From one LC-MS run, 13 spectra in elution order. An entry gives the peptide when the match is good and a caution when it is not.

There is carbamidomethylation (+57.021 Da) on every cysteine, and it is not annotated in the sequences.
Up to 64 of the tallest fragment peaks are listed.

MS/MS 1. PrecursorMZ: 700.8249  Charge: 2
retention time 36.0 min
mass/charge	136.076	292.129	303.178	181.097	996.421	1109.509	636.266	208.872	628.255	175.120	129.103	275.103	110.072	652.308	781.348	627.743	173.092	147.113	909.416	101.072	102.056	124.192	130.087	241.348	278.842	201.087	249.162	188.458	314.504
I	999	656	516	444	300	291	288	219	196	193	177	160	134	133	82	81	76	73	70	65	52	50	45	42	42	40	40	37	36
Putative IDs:
#1 YQISQEAYDQR | 99%
Fragment ions:
Q immonium	101.072
E immonium	102.056
Y immonium	136.076
int(EA-CO)	173.092
y1	175.120
int(EA)	201.087
b2-NH3	275.103
b2	292.129
y2	303.178
y5	652.308
y6	781.348
y7	909.416
y9	1109.509

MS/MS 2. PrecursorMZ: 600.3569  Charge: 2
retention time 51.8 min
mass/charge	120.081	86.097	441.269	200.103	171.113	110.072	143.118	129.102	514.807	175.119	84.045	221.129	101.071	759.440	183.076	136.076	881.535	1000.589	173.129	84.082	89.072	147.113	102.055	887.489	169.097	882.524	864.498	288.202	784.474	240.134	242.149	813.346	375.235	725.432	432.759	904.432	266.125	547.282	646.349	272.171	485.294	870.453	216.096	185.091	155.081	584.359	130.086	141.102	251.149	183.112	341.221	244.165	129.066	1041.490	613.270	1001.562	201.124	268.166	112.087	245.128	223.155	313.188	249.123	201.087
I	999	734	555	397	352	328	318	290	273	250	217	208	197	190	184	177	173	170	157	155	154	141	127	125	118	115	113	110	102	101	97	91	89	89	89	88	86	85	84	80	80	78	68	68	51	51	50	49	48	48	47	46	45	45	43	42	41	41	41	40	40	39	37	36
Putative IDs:
#1 AQLQLQTELR | 85%
#2 anything else | 15%
Fragment ions:
E-H2O immonium	84.045
L/I immonium	86.097
Q immonium	101.071
E immonium	102.055
R-NH3 immonium	112.087
y1	175.119
b2-NH3	183.076
b2	200.103
y2	288.202
b3	313.188
y5	646.349
y6	759.440
y7-NH3	870.453
y7	887.489
y8	1000.589
Probable second peptide in the scan: LSGAQADLHIEDGDSIR, 3+, precursor 599.63. Ions: b2 201.124, y3 375.235, y5 547.282, y8 904.432, y9 1041.490

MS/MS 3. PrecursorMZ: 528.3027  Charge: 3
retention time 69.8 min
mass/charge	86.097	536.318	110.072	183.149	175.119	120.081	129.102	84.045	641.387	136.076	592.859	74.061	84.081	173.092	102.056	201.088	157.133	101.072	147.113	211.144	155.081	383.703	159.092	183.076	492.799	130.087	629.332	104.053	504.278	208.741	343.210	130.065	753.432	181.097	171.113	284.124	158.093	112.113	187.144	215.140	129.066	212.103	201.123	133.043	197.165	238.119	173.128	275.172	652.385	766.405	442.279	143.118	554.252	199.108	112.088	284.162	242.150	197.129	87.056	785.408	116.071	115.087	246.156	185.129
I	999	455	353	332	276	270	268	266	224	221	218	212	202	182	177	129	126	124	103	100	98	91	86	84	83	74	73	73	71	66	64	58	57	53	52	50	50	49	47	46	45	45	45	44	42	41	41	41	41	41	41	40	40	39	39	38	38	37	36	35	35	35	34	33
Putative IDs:
#1 EATPLSTLTGIRPAR | 99%
Fragment ions:
T immonium	74.061
E-H2O immonium	84.045
L/I immonium	86.097
a1	102.056
R-NH3 immonium	112.088
int(GI-CO)	143.118
y1-NH3	158.093
int(GI)	171.113
a2	173.092
int(LS-CO)	173.128
y1	175.119
int(TP-H2O)	181.097
b2-H2O	183.076
int(PL-CO)	183.149
int(TL-CO)	187.144
int(TL-H2O)	197.129
int(TP)	199.108
b2	201.088
int(LS)	201.123
int(PL)	211.144
int(TL)	215.140
y2	246.156
b3-H2O	284.124
y3	343.210
y8 2+	442.279
y9 2+	492.799
y10 2+	536.318
y11 2+	592.859
y12 2+	641.387
y6-NH3	652.385
y7-NH3	753.432

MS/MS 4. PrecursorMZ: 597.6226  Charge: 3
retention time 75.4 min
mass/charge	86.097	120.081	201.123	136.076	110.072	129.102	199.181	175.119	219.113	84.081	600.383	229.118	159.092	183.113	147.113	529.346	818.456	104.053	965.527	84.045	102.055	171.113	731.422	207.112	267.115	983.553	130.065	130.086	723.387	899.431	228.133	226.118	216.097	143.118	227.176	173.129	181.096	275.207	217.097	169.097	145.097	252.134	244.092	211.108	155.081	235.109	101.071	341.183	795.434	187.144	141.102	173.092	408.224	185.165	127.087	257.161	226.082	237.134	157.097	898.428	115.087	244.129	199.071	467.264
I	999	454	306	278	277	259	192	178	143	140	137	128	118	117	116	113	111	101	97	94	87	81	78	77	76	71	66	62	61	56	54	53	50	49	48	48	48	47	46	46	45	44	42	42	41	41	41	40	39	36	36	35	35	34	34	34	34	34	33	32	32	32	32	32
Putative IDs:
#1 TAHSELVGSWSVEFGGK | 60%
#2 anything else | 40%
Fragment ions:
E-H2O immonium	84.045
K-NH3 immonium	84.081
L/I immonium	86.097
E immonium	102.055
H immonium	110.072
F immonium	120.081
y1-H2O	129.102
y1-NH3	130.086
a2	145.097
y1	147.113
b2-H2O	155.081
W immonium	159.092
b2	173.092
y3-NH3	244.129
y4	408.224
Probable second peptide in the scan: EVFSMAGVVVR, 2+, precursor 597.33. Ions: y1 175.119, b2 229.118, y5 529.346, y6 600.383, y7 731.422, y8 818.456, y9 965.527

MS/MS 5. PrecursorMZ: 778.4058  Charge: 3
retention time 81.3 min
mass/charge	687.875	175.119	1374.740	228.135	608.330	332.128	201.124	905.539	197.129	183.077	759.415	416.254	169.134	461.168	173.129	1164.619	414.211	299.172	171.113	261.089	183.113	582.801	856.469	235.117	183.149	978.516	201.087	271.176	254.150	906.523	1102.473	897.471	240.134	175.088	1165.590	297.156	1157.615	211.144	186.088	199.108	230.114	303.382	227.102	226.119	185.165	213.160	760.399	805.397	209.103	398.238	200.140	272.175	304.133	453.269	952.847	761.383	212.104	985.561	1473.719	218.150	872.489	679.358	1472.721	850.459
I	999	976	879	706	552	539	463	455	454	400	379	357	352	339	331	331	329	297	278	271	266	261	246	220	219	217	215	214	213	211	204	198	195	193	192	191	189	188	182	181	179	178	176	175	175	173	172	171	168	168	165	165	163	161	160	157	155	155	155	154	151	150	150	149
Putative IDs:
#1 [+42.0106]-SAMEANVTIPIWQNKPHGAAR | 90%
Fragment ions:
y1	175.119
b2-H2O	183.077
b2	201.087
a3	304.133
b3	332.128
b4	461.168
y10 2+	582.801
y6	608.330
y12-NH3 2+	679.358
y12 2+	687.875
y8	850.459
y9	978.516
y10	1164.619
y12	1374.740
Probable second peptide in the scan: GLGAVILVHAENGDLIAQEQKR, 3+, precursor 777.77. Ions: b2 171.113, b3 228.135, b4 299.172, b5 398.238, y6 759.415

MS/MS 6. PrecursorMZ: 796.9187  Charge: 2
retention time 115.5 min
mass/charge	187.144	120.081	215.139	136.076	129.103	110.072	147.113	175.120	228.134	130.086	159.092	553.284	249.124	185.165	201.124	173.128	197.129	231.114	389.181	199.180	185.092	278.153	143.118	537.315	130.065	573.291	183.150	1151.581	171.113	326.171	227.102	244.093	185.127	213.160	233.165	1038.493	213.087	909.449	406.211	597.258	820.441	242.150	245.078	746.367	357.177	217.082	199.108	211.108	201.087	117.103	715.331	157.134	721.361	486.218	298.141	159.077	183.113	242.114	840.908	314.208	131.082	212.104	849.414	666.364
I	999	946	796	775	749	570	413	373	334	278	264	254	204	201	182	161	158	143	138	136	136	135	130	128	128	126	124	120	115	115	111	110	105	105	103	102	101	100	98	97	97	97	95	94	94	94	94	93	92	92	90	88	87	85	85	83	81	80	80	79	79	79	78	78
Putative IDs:
#1 TIVQLENEIFQMK | 99%
Fragment ions:
F immonium	120.081
y1-H2O	129.103
y1-NH3	130.086
y1	147.113
a2	187.144
b2-H2O	197.129
b2	215.139
y2	278.153
b3	314.208
int(LEN)	357.177
y3	406.211
int(LENE)	486.218
y4	553.284
y5	666.364
y7	909.449
y8	1038.493
y9	1151.581

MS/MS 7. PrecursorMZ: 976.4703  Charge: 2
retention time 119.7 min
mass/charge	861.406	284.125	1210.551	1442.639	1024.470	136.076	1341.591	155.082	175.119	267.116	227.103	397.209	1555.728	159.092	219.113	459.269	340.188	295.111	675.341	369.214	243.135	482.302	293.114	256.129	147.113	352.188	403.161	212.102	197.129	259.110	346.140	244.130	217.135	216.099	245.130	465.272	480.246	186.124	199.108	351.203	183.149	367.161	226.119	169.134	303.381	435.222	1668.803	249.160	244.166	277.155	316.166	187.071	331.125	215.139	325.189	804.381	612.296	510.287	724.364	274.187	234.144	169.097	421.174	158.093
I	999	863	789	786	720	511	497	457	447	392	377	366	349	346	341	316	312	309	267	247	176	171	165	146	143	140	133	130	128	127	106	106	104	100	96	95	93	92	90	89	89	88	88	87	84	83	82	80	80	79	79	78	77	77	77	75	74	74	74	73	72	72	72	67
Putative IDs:
#1 GPELLTMW[+15.9949]FGESEANVR | 95%
Fragment ions:
b2	155.082
y1-NH3	158.093
W immonium	159.092
y1	175.119
int(GE)	187.071
int(LT-H2O)	197.129
int(PE-CO)	199.108
int(LT)	215.139
int(PE)	227.103
int(EL)	243.135
a3	256.129
y2	274.187
b3	284.125
int(PEL)	340.188
a4	369.214
b4	397.209
int(FGES)	421.174
y4	459.269
b5	510.287
y6	675.341
b7-H2O	724.364
y7	804.381
y8	861.406
y10	1210.551
y11	1341.591
y12	1442.639
y13	1555.728
y14	1668.803

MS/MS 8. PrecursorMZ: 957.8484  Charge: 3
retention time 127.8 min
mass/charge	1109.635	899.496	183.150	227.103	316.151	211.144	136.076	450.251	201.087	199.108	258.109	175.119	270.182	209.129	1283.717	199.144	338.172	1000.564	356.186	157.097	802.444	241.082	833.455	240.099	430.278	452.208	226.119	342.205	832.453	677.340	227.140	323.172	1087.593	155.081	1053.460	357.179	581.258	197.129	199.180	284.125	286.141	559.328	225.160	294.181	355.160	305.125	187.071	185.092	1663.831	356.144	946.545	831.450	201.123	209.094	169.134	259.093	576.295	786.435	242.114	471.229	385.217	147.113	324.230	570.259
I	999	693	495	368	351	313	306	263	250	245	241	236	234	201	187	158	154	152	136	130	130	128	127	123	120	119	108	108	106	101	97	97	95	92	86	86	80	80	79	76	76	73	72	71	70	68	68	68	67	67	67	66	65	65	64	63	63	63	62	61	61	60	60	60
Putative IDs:
#1 GVLLDISGVLHDSGEGGGVPIPGSVEALAR | 90%
Fragment ions:
b2	157.097
y1	175.119
int(PGS)	242.114
b3	270.182
int(DIS)	316.151
int(LLD)	342.205
y4	430.278
y9 2+	450.251
y8	802.444
y9	899.496
y11	1109.635
b18	1663.831

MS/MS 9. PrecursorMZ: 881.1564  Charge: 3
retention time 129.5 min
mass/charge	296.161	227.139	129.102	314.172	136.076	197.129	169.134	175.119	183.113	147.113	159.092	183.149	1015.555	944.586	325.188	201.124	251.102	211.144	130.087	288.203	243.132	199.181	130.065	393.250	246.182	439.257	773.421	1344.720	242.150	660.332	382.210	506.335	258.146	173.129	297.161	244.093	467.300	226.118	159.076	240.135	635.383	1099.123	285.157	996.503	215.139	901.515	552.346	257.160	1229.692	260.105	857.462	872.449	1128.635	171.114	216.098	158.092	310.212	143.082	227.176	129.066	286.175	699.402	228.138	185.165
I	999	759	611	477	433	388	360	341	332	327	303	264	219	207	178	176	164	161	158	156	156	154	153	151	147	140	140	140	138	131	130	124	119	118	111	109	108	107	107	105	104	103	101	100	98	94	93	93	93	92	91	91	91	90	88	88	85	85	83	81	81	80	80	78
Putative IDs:
#1 [+42.0106]-ALSMPLNGLKEEDKEPVIELFVK | 90%
Fragment ions:
y1-H2O	129.102
y1-NH3	130.087
y1	147.113
y3 2+	197.129
b2	227.139
y2	246.182
int(LNG)	285.157
a3	286.175
b3-H2O	296.161
int(PVI)	310.212
b3	314.172
int(PLN)	325.188
int(PLNG)	382.210
y3	393.250
int(EPVI)	439.257
y4	506.335
y5	635.383
y8	944.586

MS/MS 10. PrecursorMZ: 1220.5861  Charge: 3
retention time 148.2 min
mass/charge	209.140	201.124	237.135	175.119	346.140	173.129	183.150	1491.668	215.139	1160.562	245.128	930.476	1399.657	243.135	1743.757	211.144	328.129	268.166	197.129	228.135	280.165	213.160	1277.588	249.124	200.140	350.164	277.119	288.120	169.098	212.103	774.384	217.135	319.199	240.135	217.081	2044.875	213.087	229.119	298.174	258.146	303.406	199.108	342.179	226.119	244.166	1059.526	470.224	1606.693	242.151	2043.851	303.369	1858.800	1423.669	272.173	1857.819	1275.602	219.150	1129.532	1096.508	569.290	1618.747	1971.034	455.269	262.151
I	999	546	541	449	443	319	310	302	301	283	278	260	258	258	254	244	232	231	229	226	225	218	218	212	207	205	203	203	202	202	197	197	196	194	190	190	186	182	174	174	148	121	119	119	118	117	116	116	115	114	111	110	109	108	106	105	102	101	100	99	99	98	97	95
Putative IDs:
#1 EFSITDAVPFPISLVWNHDSEDTEGVHEVFSR | 90%
Fragment ions:
y1	175.119
y2-NH3	245.128
a2	249.124
y2	262.151
int(AVP)	268.166
b2	277.119
int(PIS-H2O)	280.165
int(TDA)	288.120
int(PIS)	298.174
int(PFP)	342.179
b3-H2O	346.140
int(PFPI)	455.269
y6	774.384
y8	930.476
y9	1059.526
y10	1160.562
y11	1275.602
y13	1491.668
y14	1606.693
y15	1743.757
y16	1857.819
y17	2043.851

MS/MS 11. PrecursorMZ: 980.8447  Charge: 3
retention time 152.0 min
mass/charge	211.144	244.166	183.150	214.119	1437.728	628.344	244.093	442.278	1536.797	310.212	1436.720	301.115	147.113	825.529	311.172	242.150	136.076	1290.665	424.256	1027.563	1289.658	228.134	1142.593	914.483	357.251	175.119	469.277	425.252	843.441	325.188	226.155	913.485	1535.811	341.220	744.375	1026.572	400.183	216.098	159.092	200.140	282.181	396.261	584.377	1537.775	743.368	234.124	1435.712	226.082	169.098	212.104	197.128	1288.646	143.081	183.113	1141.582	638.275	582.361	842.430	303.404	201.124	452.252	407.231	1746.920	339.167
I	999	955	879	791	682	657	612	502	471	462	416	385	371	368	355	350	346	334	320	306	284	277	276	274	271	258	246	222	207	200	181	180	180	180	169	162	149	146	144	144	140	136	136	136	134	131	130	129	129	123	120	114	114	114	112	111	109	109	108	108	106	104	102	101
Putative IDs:
#1 NEGVSSVLLGASSADQLMENIGAIQVLPK | 90%
Fragment ions:
y1	147.113
a2	216.098
b2-H2O	226.082
y2-H2O	226.155
int(LGA)	242.150
b2	244.093
y2	244.166
b3	301.115
int(VLP)	310.212
int(IQV)	341.220
y3	357.251
b4	400.183
y5	584.377
y8	825.529
Probable second peptide in the scan: VNPIVFFDIAVDGEPLGR, 2+, precursor 979.52. Ions: y1 175.119, b2 214.119, b3 311.172, b4 424.256, y4 442.278, y6 628.344, y7 743.368, y11 1141.582

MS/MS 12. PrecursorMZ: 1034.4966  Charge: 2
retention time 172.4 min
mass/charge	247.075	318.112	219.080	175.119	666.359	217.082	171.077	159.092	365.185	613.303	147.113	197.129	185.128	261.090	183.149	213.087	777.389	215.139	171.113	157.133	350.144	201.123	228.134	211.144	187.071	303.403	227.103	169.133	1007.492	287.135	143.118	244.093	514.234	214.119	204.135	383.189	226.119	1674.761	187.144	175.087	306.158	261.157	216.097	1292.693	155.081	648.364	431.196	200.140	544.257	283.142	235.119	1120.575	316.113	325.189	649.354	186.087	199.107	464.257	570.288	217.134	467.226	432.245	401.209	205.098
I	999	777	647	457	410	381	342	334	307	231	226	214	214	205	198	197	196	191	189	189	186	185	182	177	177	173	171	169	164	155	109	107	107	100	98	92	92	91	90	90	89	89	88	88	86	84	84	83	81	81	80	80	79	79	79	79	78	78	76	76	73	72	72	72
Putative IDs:
#1 SEMEDALTAITEELAVSMK | 90%
Fragment ions:
y1	147.113
b2	217.082
y3	365.185
y4	464.257
y6	648.364
y9	1007.492
y10	1120.575
y12	1292.693

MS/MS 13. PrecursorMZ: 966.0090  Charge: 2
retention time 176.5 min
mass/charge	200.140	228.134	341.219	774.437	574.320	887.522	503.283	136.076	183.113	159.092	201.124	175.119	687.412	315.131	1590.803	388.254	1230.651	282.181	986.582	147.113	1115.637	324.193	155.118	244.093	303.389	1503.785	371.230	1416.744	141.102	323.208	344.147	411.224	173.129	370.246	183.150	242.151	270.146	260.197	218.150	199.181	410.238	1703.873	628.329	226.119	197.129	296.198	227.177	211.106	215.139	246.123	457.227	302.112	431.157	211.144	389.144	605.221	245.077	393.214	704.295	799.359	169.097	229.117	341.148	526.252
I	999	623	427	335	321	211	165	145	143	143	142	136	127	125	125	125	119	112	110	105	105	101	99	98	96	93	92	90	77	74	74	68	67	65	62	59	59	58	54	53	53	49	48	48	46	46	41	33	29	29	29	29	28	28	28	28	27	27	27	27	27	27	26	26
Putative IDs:
#1 NLLSSWDEVLSIADQLK | 99%
Fragment ions:
y1	147.113
W immonium	159.092
int(LS-CO)	173.129
int(LS-H2O)	183.113
int(LL-CO)	199.181
a2	200.140
int(LS)	201.124
b2-NH3	211.106
int(LL)	227.177
b2	228.134
int(EV)	229.117
int(QL)	242.151
int(DQ)	244.093
int(DE)	245.077
y2	260.197
int(WD)	302.112
int(ADQ)	315.131
b3-H2O	323.208
b3-NH3	324.193
b3	341.219
int(DEV)	344.147
y3-H2O	370.246
y3-NH3	371.230
y3	388.254
int(SWD)	389.144
b4-H2O	410.238
b4-NH3	411.224
int(WDE)	431.157
int(DEVL)	457.227
y4	503.283
y5	574.320
y6	687.412
y7	774.437
b7-NH3	799.359
y8	887.522
y9	986.582
y10	1115.637
y11	1230.651
y12	1416.744
y13	1503.785
y14	1590.803
y15	1703.873

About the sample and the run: The sample originates from Felis catus. The sample: material: brain tissue; health: healthy. Peptides were produced with trypsin as the protease. Instrument: Q Exactive HF (fragmentation by HCD).